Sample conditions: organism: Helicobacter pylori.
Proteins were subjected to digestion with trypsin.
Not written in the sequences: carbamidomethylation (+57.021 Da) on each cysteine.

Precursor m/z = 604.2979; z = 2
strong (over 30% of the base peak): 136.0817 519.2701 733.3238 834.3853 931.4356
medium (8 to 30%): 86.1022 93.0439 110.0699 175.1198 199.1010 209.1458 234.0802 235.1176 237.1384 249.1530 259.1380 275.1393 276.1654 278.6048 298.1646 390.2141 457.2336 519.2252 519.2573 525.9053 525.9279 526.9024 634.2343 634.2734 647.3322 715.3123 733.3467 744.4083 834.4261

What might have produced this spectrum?
* IYPTVDENTR | confident, 99%

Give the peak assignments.
ion	m/z
y7	834.3853
y8	931.4356
y1	175.1198
a2	249.1530
b2-H2O	259.1380
y2	276.1654
y3	390.2141
b4-H2O	457.2336
y4	519.2573
y5	634.2734
y6-H2O	715.3123
y6	733.3467

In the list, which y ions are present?
y1, y2, y3, y4, y5, y6, y7 and y8.

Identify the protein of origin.
Putative membrane fusion protein (hefB, O68961, Helicobacter pylori), residues 207 to 216 (not unique: other genes encoding it, 29).

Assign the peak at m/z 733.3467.
The identity of the m/z 733.3467 peak is y6: the last 6 residues (VDENTR), charge 1+.